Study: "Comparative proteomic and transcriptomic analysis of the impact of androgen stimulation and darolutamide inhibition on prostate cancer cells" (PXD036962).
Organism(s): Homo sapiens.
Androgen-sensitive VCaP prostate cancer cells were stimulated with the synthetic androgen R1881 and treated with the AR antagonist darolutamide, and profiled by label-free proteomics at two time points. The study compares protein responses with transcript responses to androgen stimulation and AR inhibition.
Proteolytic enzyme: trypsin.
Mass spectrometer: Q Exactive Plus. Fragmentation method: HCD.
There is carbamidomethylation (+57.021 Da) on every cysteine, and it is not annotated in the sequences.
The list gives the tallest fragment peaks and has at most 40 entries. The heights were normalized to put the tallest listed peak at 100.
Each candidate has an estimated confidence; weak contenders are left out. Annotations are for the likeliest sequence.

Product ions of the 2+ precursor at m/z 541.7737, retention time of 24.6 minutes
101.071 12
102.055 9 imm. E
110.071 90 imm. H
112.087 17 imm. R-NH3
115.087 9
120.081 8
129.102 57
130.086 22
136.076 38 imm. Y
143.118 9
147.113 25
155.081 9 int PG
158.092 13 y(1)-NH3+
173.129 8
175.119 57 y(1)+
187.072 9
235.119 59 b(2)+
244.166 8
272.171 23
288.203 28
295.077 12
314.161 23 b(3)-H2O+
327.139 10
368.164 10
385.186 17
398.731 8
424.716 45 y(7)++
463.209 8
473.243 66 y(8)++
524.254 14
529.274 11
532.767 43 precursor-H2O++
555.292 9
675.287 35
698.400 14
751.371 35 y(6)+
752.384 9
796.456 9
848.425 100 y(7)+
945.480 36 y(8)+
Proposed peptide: HPPGNEIYR
Assignment confidence: 99%
Competing matches: none
Elemental formula: C48H71N15O14
Monoisotopic mass: 1081.5305 Da
Precursor mass error: +2.2 ppm
From protein: Histone acetyltransferase KAT5 (KAT5, Q92993)
Location: 287-295
Order taken from the database: G4-Y8